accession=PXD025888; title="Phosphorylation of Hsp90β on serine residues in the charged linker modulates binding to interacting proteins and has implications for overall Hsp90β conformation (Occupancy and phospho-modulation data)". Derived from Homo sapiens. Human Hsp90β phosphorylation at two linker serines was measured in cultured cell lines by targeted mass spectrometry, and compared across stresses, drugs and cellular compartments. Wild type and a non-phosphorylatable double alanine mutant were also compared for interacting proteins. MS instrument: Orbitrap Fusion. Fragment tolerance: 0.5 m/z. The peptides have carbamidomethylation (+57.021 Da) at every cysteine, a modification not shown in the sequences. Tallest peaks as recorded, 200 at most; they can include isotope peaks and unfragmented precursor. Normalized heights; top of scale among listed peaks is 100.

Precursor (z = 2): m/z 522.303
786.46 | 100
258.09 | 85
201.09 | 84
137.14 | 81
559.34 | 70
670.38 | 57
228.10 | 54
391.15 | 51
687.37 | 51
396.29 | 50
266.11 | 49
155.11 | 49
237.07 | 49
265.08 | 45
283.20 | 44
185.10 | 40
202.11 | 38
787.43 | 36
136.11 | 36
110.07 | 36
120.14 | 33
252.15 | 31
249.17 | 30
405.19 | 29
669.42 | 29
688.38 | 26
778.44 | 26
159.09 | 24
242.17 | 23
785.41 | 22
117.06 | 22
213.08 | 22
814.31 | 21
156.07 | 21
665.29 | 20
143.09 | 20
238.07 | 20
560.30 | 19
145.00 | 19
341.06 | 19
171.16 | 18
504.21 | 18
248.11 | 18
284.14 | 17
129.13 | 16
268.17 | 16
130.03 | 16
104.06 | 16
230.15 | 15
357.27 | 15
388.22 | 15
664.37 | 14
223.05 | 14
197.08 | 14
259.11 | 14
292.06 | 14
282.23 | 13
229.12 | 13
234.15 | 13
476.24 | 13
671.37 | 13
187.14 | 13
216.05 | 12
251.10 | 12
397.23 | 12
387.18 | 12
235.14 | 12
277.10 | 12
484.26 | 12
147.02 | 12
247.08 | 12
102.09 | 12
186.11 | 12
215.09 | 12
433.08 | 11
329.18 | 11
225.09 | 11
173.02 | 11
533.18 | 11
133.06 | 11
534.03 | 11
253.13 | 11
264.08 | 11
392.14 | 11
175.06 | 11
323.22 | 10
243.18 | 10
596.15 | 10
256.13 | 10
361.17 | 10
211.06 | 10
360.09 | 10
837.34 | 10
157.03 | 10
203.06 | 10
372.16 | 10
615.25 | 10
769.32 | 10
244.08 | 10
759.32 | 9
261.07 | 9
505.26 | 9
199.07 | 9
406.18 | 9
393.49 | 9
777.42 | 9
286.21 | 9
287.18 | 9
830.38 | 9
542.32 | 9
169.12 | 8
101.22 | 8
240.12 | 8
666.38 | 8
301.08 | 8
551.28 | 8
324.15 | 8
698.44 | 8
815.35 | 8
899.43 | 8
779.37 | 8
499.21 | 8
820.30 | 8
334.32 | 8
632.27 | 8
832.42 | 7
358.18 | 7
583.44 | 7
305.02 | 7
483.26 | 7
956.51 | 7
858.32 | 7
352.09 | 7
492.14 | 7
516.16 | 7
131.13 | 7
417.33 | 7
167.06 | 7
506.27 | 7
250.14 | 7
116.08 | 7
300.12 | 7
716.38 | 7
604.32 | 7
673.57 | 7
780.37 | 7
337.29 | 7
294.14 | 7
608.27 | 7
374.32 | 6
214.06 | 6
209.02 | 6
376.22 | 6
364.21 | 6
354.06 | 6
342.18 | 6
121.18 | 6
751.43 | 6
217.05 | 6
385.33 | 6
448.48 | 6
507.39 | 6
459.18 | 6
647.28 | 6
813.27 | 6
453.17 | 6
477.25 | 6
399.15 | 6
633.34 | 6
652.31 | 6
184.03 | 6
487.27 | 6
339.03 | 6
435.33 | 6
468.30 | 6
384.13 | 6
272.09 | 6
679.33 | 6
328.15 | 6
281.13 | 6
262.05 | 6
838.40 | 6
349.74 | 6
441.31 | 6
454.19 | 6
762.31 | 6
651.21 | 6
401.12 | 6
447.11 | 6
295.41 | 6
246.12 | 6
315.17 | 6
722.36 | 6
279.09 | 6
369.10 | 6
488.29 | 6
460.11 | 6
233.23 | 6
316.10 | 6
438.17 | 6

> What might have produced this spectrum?
SGIVQYLQK[Label:13C(6)15N(2)]
Estimated probability: 99%

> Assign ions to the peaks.
117.06 (a2); 136.11 (imm Y); 137.14 (y1-H2O); 145.00 (b2); 155.11 (y1); 230.15 (a3); 240.12 (b3-H2O); 258.09 (b3); 265.08 (y2-H2O); 283.20 (y2); 357.27 (b4); 396.29 (y3); 397.23 (y3+i); 468.30 (b5-NH3); 542.32 (y4-NH3); 559.34 (y4); 560.30 (y4+i); 687.37 (y5); 688.38 (y5+i); 786.46 (y6); 787.43 (y6+i); 956.51 (y8)

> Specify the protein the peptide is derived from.
Endoplasmic reticulum aminopeptidase 1 (ERAP1, Q9NZ08), residues 459 to 467.

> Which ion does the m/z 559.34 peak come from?
mz=559.34; ion=y4; description=the last 4 residues (YLQK), charge 1+

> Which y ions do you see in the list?
y1, y2, y3, y4, y5, y6 and y8.

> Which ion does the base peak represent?
What appears at m/z 786.46 is y6, namely the last 6 residues (VQYLQK), charge 1+.